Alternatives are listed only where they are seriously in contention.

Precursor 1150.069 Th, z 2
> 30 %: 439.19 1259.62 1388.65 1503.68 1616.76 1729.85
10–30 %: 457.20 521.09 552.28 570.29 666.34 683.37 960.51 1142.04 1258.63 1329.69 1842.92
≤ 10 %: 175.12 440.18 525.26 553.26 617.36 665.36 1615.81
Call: EGGNVLLLDEPSN[Deamidated]DLDVETLR (prob. 85%)
Elemental formula: C97H159N25O39 | Calculated monoisotopic mass: 2298.1227 Da | Explained intensity: 84% | Cleavages seen: 8 of 20 | From protein: Energy-dependent translational throttle protein EttA (ettA, Q88Q24) | Location: 461-481 | Organism: Pseudomonas putida | Precursor neutral mass: 2298.123 Da
Fragment annotation: 175.12 (y1); 439.19 (b5-H2O); 440.18 (b5-NH3); 457.20 (b5); 552.28 (b6-H2O); 553.26 (b6-NH3); 570.29 (b6); 617.36 (y5); 665.36 (b7-H2O); 666.34 (b7-NH3); 683.37 (b7); 1259.62 (y11); 1388.65 (y12); 1503.68 (y13); 1616.76 (y14); 1729.85 (y15); 1842.92 (y16)

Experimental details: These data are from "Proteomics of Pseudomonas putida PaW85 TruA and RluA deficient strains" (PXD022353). The origin of the sample is Pseudomonas putida KT2440. Digestion of the proteins employed trypsin. The spectra were recorded on LTQ Orbitrap XL.